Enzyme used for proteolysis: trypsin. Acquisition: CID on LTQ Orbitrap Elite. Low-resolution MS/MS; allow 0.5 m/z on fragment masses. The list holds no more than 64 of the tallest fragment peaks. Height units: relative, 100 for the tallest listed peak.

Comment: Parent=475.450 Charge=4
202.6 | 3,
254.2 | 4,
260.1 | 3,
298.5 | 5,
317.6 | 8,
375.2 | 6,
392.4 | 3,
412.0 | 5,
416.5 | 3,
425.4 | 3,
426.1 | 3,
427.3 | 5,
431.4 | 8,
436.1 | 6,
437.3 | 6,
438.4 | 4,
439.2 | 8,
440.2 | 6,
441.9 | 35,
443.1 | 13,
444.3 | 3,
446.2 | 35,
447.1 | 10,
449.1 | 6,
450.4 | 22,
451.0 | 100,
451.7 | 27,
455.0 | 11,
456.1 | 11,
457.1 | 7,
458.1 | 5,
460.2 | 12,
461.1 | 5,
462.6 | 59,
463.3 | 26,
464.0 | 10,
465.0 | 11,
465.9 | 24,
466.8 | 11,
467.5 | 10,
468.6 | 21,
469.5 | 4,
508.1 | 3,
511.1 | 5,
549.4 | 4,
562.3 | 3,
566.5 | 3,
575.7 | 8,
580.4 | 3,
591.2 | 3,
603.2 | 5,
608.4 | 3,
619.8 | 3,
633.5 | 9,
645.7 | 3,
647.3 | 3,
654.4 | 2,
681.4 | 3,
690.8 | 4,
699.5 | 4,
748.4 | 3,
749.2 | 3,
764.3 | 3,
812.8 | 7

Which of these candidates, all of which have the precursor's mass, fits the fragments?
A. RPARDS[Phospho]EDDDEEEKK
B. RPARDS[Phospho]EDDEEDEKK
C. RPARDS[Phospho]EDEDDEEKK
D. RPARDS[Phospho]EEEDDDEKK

Which one? D, RPARDS[Phospho]EEEDDDEKK. The b and y ions that match come to 10 for A, 11 for B, 8 for C and 17 for D.

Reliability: 0.99
Explained peaks:
254.2: b2+
317.6: y5++
451.0: parent-H3PO4++++
462.6: b8-H3PO4++
463.3: b4-H2O+
575.7: b9++
633.5: b10++
699.5: b12-H3PO4++